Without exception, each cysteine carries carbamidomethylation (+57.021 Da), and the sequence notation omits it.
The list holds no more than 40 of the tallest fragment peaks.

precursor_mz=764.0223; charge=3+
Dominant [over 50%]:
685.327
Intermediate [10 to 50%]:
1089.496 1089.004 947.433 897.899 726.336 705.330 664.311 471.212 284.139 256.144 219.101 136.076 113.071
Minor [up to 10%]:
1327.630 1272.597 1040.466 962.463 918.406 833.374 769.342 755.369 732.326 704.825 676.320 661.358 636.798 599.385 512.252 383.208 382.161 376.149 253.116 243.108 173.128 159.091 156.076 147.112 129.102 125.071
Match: (ac)-APWVEQEGPEYWDRETQK, very likely, 90%
PTMs: acetylation on the N-terminus
Molecular formula: C103H144N26O34
Theoretical neutral mass: 2289.0338 Da
Intensity explained: 44%
From protein: HLA class I histocompatibility antigen, C alpha chain (HLA-C, P10321)
Protein positions: 73-90
Protein's organism: Homo sapiens
Measured neutral mass: 2289.045 Da
Marked peaks: 129.10 (y1-H2O) | 136.08 (immonium Y) | 147.11 (y1) | 159.09 (immonium W) | 383.21 (int. PWV) | 512.25 (int. PWVE) | 661.36 (y5) | 676.32 (y10²⁺) | 704.83 (y11²⁺) | 705.33 (y11²⁺+i) | 726.34 (y17³⁺) | 769.34 (y12²⁺) | 833.37 (y13²⁺) | 897.90 (y14²⁺) | 947.43 (y15²⁺) | 962.46 (y7) | 1040.47 (y16²⁺) | 1089.00 (y17²⁺) | 1089.50 (y17²⁺+i)

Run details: The material is from Homo sapiens. Protease: trypsin. The peptide ions were fragmented by HCD.